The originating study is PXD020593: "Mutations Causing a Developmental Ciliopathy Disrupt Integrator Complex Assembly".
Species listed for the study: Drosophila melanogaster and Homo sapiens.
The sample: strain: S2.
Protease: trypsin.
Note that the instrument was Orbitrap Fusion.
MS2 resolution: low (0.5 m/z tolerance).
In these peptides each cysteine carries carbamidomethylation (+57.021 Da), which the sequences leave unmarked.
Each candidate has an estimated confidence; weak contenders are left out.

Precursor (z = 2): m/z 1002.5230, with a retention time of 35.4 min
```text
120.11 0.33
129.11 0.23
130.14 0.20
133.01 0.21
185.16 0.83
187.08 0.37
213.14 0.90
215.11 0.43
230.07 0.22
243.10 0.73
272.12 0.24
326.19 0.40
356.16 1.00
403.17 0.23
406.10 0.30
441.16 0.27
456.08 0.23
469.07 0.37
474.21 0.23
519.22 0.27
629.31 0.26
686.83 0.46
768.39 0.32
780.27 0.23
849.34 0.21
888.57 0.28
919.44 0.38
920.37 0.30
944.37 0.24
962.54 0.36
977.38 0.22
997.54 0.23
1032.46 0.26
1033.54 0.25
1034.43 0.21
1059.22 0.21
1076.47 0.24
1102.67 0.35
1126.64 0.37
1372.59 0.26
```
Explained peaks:
215.11  a2
243.10  b2
272.12  y2
356.16  b3
403.17  y3
441.16  a4
469.07  b4
629.31  y5
686.83  y12++
768.39  y13++
944.37  y8
1032.46  a9
1372.59  y12
Match: ELLIYPTDDVSEIIMPR
How sure: secure, 99%
Modifications: none; Elemental formula: C90H146N20O29S; Explained intensity: 37%; Source protein: Zizimin, isoform K (Ziz, M9PCG3); Residues: 61-77; Taxon: Drosophila melanogaster; Neutral mass: 2003.031 Da; Residues the ladder does not order: E1-L2, P6-D9, V10-E12, P16-R17